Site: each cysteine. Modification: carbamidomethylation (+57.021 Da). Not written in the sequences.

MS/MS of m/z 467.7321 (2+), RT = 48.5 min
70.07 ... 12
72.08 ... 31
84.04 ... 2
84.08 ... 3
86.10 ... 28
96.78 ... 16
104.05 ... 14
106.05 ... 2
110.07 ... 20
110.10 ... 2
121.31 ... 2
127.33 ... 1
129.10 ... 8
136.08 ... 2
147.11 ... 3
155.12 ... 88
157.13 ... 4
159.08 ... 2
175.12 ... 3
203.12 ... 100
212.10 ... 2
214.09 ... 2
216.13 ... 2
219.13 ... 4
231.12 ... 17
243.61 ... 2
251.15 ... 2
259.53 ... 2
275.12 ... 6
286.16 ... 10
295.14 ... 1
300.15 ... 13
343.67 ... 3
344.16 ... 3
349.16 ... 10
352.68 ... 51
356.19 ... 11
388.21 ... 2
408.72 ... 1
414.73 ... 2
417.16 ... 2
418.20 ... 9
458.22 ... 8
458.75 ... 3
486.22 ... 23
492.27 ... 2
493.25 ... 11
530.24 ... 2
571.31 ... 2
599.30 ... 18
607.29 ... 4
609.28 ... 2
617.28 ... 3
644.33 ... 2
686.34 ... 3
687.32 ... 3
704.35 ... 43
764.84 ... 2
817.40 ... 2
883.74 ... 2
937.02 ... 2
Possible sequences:
- VMPNHHLS	99%
Modified residues: none | Formula: C40H63N13O11S | Monoisotopic mass: 933.4491 Da | Share of listed intensity explained: 67% | Cleavages seen: 6 of 7 | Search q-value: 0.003 | Neutral mass: 933.450 Da | Peptide ends: one end was not made by the enzyme | Residues the ladder does not order: P3-N4
Ion assignments: a2 203.12; y6++ 352.68; y6 704.35; imm V 72.08; imm L/I 86.10; internal-PNHH 486.22; imm H 110.07; internal-PNHHL 599.30; b2 231.12; imm M 104.05; imm P 70.07; y4 493.25; y3 356.19; internal-PNH 349.16; y7++ 418.20; internal-HH 275.12; y2 219.13; y6-NH3 687.32; y6-NH3++ 344.16; y6-H2O 686.34; y6-H2O++ 343.67; internal-PN 212.10; internal-HL 251.15; internal-HHL 388.21; y1 106.05

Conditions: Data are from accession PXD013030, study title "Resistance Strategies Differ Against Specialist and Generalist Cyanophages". Experimental condition: organism: Synechococcus; treatment: cyanophage infection. Cleaved with trypsin. The fragmentation method was HCD, and the measurements were made on Q Exactive.